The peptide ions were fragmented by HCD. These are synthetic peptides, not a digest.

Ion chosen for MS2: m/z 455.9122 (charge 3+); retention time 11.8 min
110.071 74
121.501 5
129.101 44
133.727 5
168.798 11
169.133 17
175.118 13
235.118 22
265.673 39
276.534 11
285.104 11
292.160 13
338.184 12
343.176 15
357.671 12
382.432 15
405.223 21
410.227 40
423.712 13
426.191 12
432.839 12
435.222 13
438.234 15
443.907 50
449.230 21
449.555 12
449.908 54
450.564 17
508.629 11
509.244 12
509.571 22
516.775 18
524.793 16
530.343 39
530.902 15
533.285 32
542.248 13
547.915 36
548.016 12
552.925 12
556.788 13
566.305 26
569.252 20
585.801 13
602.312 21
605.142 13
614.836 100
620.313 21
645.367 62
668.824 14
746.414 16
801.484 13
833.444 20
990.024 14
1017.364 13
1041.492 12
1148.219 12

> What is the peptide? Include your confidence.
HPVAQSTDGIRGK (confidence 0.99)

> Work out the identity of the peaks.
[(614.836, "y12++"), (110.071, "Imm-H"), (645.367, "y6"), (449.908, "p-H2O+++"), (129.101, "y1-H2O"), (410.227, "y12+++"), (530.343, "y5"), (265.673, "y5++"), (533.285, "b5"), (566.305, "y11++"), (235.118, "b2"), (405.223, "b4"), (620.313, "b6"), (602.312, "b6-H2O"), (833.444, "y8"), (516.775, "y10++"), (746.414, "y7")]